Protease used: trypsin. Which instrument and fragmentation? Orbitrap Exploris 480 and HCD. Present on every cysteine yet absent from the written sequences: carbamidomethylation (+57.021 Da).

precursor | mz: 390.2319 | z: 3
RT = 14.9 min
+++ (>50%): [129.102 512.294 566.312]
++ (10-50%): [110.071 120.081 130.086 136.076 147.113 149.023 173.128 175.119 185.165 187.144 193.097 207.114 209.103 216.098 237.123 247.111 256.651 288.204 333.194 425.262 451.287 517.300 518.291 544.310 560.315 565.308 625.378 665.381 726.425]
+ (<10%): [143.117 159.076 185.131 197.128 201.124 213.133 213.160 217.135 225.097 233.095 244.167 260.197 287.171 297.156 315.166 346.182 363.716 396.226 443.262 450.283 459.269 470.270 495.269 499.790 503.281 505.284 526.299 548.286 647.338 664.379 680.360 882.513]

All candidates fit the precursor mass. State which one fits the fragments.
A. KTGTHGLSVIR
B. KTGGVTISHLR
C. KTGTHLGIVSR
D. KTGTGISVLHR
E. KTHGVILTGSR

KTGGVTISHLR (B). Series b and y, matched ions: 5 for A, 14 for B, 4 for C, 6 for D and 2 for E.

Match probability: 99%
Fragment annotation:
imm. H: 110.07
y1: 175.12
y3^2+: 213.13
internal TGG: 216.10
y4^2+: 256.65
b3: 287.17
y2: 288.20
internal TGGV: 315.17
y6^2+: 363.72
y3: 425.26
b5: 443.26
y9^2+: 470.27
y4-NH3: 495.27
y4: 512.29
b6-H2O: 526.30
b6: 544.31
y5: 625.38
y6: 726.43
y8: 882.51